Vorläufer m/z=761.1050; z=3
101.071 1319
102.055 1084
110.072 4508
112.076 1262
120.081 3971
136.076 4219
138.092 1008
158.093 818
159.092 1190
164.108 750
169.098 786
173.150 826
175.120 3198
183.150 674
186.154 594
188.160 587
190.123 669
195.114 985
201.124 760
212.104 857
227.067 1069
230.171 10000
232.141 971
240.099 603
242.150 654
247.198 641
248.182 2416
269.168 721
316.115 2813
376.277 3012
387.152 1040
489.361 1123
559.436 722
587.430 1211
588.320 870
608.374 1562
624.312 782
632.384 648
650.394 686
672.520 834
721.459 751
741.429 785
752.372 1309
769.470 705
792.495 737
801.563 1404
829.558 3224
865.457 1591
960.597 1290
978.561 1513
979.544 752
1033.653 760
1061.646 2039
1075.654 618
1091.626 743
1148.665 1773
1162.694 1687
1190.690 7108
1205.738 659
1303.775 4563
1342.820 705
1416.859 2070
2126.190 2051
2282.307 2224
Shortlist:
#1 [TMT6plex]-K[TMT6plex]LEMTELLLQQFSSR [99%]
Formula: C96[13C]8H175N23[15N]2O29S
Monoisotopic mass: 2280.2917 Da
Error: +0.6 ppm
Intensity explained: 50%
Bonds covered: 10 of 14
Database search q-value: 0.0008
Observed mass: 2280.293 Da
Order not fixed by the main ion series: L2-E3, Q11-S14
Ion assignments: y1+ +R 175.120, y5+ 624.312, y6+ +Q 752.372, y7+ +L 865.457, y9+ +LL 1091.626, b1+ +[TMT6plex]-K[TMT6plex] 587.430, b3+ +LE 829.558, b4+ +M 960.597, b5+ +T 1061.646, b6+ +E 1190.690, b7+ +L 1303.775, b8+ +L 1416.859, y1-NH3+ 158.093, a1+ 559.436, a2+ 672.520, a3+ 801.563, a5+ 1033.653, a6+ 1162.694, immonium Q 101.071, immonium E 102.055, immonium F 120.081, tag ion 230.171

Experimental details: Biological source: Homo sapiens. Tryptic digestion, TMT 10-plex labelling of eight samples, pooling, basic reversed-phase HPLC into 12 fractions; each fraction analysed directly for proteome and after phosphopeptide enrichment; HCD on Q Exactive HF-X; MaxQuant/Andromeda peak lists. Conditions of this sample: strain: iPSC line with NKX2-1 GFP and SFTPC tdTomato reporters; material: iPSC-derived alveolar epithelial type 2 cells; genotype: doxycycline-inducible KRAS G12D in AAVS1; extract: whole proteome; tmt mix: doxycycline vs vehicle. Cleavage enzyme: trypsin. Which instrument? Q Exactive HF-X. Multiply charged fragments may be listed at their singly charged m/z, since the data were charge-deconvoluted.